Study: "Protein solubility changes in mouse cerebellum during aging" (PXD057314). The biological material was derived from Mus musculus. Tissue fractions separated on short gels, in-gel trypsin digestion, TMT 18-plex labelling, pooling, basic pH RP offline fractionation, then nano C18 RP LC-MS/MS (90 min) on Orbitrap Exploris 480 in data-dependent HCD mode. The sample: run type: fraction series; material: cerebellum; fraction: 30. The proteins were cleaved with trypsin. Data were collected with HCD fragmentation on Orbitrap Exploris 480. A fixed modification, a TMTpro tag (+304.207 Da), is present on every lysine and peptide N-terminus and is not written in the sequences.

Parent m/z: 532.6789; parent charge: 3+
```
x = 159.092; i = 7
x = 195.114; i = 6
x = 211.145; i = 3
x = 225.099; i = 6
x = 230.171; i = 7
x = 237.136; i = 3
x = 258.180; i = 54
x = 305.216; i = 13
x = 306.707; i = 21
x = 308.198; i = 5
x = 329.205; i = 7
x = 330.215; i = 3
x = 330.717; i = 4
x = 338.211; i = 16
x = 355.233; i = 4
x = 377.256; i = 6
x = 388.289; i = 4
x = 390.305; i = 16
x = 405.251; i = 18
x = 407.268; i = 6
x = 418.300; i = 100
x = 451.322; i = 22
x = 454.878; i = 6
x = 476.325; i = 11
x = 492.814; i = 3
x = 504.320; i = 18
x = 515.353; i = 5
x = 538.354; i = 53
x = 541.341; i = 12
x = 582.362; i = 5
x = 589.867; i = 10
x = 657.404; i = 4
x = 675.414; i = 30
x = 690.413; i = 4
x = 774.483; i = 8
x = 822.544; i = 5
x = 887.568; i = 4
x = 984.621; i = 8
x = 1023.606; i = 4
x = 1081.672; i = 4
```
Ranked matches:
  IPPPLVHSK (0.99)
Modified residues: only the fixed ones
Elemental formula: C63[13C]14H128N14[15N]4O17
Calculated monoisotopic mass: 1595.0056 Da
Bond coverage: 8 of 8
Source protein: Creatine kinase U-type, mitochondrial (Ckmt1, P30275)
Position in protein: 409-417
Protein's organism: Mus musculus
Ions assigned:
b1: 418.300
y2: 538.354
y3: 675.414
y1: 451.322
int. PPPL: 405.251
int. PPPLV: 504.320
y3^2: 338.211
a1: 390.305
cleaved tag: 305.216
y7^2: 541.341
y8^2: 589.867
y4: 774.483
y6: 984.621
y3-H2O^2: 329.205
int. PPLV: 407.268
int. HS: 225.099
int. PP: 195.114
b2: 515.353
int. PPL: 308.198
b5: 822.544
y5: 887.568
y7: 1081.672
y3-H2O: 657.404
y6^2: 492.814
int. PL: 211.145
int. VH: 237.136